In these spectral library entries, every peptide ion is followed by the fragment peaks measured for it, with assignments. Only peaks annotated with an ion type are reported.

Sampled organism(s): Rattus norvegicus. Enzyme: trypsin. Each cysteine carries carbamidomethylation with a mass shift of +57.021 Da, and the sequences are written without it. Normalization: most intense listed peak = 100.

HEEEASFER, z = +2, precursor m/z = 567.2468
pk 102.055 4 immonium E / pk 110.072 100 immonium H / pk 112.087 2 immonium R-NH3 / pk 120.081 7 immonium F / pk 141.066 1 int(AS-H2O) / pk 158.092 4 y1-NH3 / pk 159.076 7 int(AS) / pk 175.119 17 y1
pk 239.114 15 a2 / pk 241.082 3 int(EE-H2O) / pk 249.098 8 b2-H2O / pk 249.123 1 int(FE-CO) / pk 259.092 1 int(EE) / pk 267.109 17 b2 / pk 277.118 2 int(FE) / pk 287.134 3 y2-NH3
pk 378.141 6 b3-H2O / pk 538.262 2 y4 / pk 609.298 8 y5 / pk 738.341 6 y6 / pk 867.384 18 y7 / pk 978.416 3 y8-H2O / pk 996.425 18 y8
Probability correct: 0.99